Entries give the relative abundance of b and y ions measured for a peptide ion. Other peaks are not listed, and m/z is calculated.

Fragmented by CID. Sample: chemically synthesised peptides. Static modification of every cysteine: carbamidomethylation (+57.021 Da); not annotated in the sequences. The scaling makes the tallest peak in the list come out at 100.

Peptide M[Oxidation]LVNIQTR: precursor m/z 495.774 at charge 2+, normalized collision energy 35
175.119	14 <y1>
259.158	1 <y4^2>
261.127	34 <b2>
276.167	13 <y2>
360.195	56 <b3>
365.714	7 <y6^2>
404.225	33 <y3>
474.238	14 <b4>
517.309	19 <y4>
587.322	16 <b5>
631.352	100 <y5>
715.381	5 <b6>
730.421	94 <y6>
816.428	3 <b7>
843.505	5 <y7>

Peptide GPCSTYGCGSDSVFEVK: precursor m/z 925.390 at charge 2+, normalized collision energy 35
315.112	5 <b3>
375.224	5 <y3>
402.144	10 <b4>
503.192	2 <b5>
522.292	21 <y4>
621.361	5 <y5>
666.255	7 <b6>
708.393	19 <y6>
723.277	5 <b7>
823.420	7 <y7>
848.353	10 <y15^2>
883.307	7 <b8>
896.879	5 <y16^2>
910.452	10 <y8>
967.473	40 <y9>
1127.504	21 <y10>
1142.388	17 <b11>
1184.525	100 <y11>
1328.488	17 <b13>
1347.589	55 <y12>
1448.636	14 <y13>
1475.557	12 <b14>
1535.668	19 <y14>
1604.599	14 <b15>
1695.699	2 <y15>
1703.668	12 <b16>

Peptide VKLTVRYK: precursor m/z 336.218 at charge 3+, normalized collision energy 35
228.171	5 <b2>
390.242	100 <y6^2>
430.771	1 <b7^2>
454.290	30 <y7^2>
466.277	2 <y3>
565.346	4 <y4>
666.393	3 <y5>

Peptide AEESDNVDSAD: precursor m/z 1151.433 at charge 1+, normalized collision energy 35
330.130	1 <b3>
620.252	5 <y6>
646.231	2 <b6>
735.279	3 <y7>
745.300	46 <b7>
822.311	8 <y8>
860.327	39 <b8>
947.359	18 <b9>
951.354	8 <y9>
1018.396	100 <b10>
1080.396	1 <y10>

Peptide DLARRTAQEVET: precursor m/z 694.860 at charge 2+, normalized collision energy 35
229.118	1 <b2>
456.257	2 <b4>
456.754	2 <b8^2>
477.219	1 <y4>
521.275	19 <b9^2>
545.286	2 <y9^2>
570.810	6 <b10^2>
580.805	3 <y10^2>
605.278	1 <y5>
612.358	3 <b5>
635.331	23 <b11^2>
637.347	100 <y11^2>
676.315	10 <y6>
933.464	3 <y8>